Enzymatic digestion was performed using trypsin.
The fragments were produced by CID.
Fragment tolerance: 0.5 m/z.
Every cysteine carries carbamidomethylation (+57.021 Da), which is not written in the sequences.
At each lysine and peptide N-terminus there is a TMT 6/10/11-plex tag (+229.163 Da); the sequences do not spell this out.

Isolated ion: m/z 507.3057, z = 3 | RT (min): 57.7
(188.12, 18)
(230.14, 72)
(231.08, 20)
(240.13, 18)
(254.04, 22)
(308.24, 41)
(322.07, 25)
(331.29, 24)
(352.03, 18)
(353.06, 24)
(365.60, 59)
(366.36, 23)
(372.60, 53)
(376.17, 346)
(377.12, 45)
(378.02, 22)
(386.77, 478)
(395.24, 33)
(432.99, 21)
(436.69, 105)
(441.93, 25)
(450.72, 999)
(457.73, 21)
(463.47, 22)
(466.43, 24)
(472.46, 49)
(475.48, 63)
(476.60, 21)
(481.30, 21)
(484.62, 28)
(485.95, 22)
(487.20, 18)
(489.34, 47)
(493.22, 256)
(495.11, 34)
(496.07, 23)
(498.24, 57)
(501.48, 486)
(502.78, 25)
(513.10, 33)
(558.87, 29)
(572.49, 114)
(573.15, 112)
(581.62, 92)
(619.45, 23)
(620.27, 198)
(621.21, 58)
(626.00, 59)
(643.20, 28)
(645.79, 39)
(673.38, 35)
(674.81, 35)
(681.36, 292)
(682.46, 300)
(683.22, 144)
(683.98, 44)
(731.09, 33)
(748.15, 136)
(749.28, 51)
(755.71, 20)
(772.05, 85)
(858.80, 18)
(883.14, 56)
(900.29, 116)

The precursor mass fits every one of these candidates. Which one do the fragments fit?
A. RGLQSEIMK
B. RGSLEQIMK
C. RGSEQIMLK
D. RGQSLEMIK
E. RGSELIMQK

B, sequence RGSLEQIMK.

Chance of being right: 99%
Annotation:
y1+ 376.17
y3+ 620.27
y4+ 748.15
b4+ 643.20
b4++ 322.07
b5++ 386.77
b6+ 900.29
b6++ 450.72
b8++ 572.49
b3-NH3+ 513.10
p-H2O+++ 501.48
y1+ 13C 377.12
y3+ 13C 621.21
y4+ 13C 749.28